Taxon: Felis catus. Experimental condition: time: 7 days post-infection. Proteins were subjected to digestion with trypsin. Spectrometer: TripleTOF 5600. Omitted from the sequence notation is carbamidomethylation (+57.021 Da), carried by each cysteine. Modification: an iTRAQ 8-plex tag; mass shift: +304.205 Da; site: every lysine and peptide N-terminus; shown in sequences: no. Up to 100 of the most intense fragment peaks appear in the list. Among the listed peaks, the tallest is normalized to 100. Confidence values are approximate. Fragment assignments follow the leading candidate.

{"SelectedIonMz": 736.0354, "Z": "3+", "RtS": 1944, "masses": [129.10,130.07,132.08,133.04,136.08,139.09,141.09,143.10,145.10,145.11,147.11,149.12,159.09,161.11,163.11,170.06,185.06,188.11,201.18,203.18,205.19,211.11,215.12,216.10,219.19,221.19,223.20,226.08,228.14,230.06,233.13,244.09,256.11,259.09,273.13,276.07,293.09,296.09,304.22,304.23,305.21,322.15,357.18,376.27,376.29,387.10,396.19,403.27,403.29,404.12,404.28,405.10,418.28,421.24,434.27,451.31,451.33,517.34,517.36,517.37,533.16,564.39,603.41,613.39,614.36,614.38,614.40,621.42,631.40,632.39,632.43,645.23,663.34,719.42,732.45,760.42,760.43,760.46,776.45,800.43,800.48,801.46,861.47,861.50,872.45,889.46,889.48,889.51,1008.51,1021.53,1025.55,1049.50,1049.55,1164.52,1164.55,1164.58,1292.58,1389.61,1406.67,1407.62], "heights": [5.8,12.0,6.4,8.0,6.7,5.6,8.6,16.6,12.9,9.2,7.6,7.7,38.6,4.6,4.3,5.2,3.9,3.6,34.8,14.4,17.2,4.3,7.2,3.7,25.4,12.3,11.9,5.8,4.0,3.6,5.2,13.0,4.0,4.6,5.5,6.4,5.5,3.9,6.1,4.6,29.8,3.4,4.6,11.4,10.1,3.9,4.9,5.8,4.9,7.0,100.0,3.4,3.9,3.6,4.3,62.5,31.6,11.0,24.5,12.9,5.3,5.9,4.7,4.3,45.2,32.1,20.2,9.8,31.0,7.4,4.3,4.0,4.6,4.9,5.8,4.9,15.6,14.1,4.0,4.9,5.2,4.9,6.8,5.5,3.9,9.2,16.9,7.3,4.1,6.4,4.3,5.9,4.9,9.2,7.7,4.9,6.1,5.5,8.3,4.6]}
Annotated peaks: {"y1+ +K": 451.31, "y2+ +Y": 614.38, "b1+ +V": 404.28, "b2+ +L": 517.37, "b3+ +N": 631.40, "b4+ +E": 760.46, "b5+ +E": 889.48, "b7+ +CD": 1164.55, "b9+ +QN": 1406.67, "y5-NH3+": 1025.55, "b3-H2O+": 613.39, "b5-NH3+": 872.45, "b9-NH3+": 1389.61, "a1+": 376.29, "a3+": 603.41, "a4+": 732.45, "a5+": 861.50, "int LNE": 357.18, "int CDQ": 404.12, "int ECD": 405.10, "int NEEC": 533.16, "immonium Y": 136.08, "immonium W": 159.09, "intact tag": 305.21}
Sequences that fit:
1. VLNEECDQNWYK - 99%
Molecular formula: C83[13C]14H148N24[15N]2O30S
Mass error: -6.4 ppm
Bonds covered: 9 of 11
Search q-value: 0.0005
Neutral mass: 2205.084 Da